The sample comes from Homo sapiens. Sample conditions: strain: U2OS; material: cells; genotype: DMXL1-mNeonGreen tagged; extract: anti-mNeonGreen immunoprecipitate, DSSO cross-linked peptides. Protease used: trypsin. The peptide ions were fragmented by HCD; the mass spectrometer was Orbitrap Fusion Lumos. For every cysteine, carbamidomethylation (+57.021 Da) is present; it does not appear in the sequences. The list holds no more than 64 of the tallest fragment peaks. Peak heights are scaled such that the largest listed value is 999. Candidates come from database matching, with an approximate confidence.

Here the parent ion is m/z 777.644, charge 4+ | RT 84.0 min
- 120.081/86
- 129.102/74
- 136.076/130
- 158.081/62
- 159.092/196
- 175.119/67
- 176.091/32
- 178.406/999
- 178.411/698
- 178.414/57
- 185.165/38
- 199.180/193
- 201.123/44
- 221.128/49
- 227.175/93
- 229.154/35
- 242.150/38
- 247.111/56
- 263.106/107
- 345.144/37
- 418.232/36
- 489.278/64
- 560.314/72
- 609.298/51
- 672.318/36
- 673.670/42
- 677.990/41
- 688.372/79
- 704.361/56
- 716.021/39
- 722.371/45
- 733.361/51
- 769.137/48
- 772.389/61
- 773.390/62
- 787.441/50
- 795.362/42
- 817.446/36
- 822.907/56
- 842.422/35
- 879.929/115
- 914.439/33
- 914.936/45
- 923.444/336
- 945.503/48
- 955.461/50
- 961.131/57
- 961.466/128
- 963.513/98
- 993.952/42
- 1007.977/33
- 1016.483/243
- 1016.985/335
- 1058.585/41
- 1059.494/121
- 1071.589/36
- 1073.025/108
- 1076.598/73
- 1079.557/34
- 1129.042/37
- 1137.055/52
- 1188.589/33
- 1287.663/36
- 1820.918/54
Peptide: LLTGSSYLQLWSNTNLEKPTEDENLNK
Confidence: highly likely
Other possibilities: -
Cleavages seen: 10 of 26
Protein match: DmX-like protein 1 (DMXL1, Q9Y485)
Order not shown by the fragments: T3-Y7, N15-K18, P19-K27
Labelled peaks:
- 129.102: y1-18
- 136.076: imm(Y)
- 159.092: imm(W)
- 199.180: a2
- 227.175: b2
- 677.990: y17^3+
- 704.361: b7-18
- 722.371: b7
- 772.389: y13^2+
- 773.390: parent-17^4+
- 817.446: b8-18
- 822.907: y14^2+
- 879.929: y15^2+
- 914.439: y16-18^2+
- 914.936: y16-17^2+
- 923.444: y16^2+
- 945.503: b9-18
- 961.131: y25^3+
- 961.466: y25^3+ 13C
- 963.513: b9
- 1007.977: y17-17^2+
- 1016.483: y17^2+
- 1016.985: y17^2+ 13C
- 1058.585: b10-18
- 1059.494: y9
- 1073.025: y18^2+
- 1076.598: b10
- 1137.055: y19^2+